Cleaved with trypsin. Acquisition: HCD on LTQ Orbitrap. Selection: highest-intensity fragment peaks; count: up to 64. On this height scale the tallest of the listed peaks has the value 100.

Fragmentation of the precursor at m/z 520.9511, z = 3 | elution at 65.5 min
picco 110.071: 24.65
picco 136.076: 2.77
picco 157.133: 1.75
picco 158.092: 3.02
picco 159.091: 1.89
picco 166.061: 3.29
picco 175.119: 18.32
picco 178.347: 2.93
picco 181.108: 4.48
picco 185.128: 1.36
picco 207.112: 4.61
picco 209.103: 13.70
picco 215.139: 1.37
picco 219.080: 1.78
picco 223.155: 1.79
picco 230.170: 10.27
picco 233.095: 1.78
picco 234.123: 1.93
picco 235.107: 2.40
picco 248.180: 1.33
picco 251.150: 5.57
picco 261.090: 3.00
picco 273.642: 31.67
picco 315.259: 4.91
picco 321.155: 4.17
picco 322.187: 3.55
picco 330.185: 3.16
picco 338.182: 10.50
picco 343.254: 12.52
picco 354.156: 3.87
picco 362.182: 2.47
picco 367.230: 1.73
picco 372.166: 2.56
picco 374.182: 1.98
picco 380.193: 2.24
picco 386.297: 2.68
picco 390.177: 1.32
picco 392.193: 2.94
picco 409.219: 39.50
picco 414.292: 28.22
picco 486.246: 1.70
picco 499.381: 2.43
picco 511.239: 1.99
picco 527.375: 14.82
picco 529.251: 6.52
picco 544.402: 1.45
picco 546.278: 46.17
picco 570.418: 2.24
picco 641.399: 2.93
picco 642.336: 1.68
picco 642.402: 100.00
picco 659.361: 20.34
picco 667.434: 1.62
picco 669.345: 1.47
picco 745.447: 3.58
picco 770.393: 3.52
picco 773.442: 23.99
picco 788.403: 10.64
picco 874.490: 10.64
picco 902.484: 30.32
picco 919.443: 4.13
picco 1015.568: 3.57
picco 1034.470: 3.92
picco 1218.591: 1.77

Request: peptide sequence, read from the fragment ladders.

The precursor's neutral mass is 1559.831 Da, given m/z 520.9511 and charge 3+.

The y ladder begins at 19.018 (water plus a proton) and is read from the C-terminus:
y1 175.119: +156.101 = R
y2 338.182: +163.063 = Y
y3 409.219: +71.037 = A
y4 546.278: +137.059 = H
y5 659.361: +113.083 = L/I
y6 788.403: +129.042 = E
y7 919.443: +131.040 = M
y8 1034.470: +115.027 = D
y10 1218.591: +184.121 = a gap that fits A + L/I (order open)
End of the y ladder to MH+: 342.25 = L/I with the terminal +229.16

b ladder, starting at 1.007 for a proton, read from the N-terminus:
b1 343.254: +342.247 = L/I with the terminal +229.16
b2 414.292: +71.038 = A
b3 527.375: +113.083 = L/I
b4 642.402: +115.027 = D
b5 773.442: +131.040 = M
b6 902.484: +129.042 = E
b7 1015.568: +113.084 = L/I

matched_peptide = (+229.16)-LALDMEIHAYR; calculated_mass = 1559.833 Da. These steps cannot tell L from I.

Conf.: 0.99
Peak labels:
175.12  y1 +R
338.18  y2 +Y
409.22  y3 +A
546.28  y4 +H
273.64  y4++
659.36  y5 +I
330.19  y5++
788.40  y6 +E
919.44  y7 +M
1034.47  y8 +D
1218.59  y10 +AL
343.25  b1 +(+229.16)-L
414.29  b2 +A
527.38  b3 +L
642.40  b4 +D
773.44  b5 +M
902.48  b6 +E
1015.57  b7 +I
158.09  y1-NH3
321.16  y2-NH3
392.19  y3-NH3
529.25  y4-NH3
642.34  y5-NH3
770.39  y6-H2O
315.26  a1
386.30  a2
499.38  a3
745.45  a5
874.49  a6
157.13  AL-CO internal
181.11  HA-CO internal
185.13  AL internal
207.11  AY-CO internal
209.10  HA internal
223.16  IH-CO internal
233.10  ME-CO internal
235.11  AY internal
251.15  IH internal
261.09  ME internal
322.19  IHA internal
362.18  EIH-H2O internal
372.17  HAY internal
380.19  EIH internal
110.07  immonium H
136.08  immonium Y
230.17  tag ion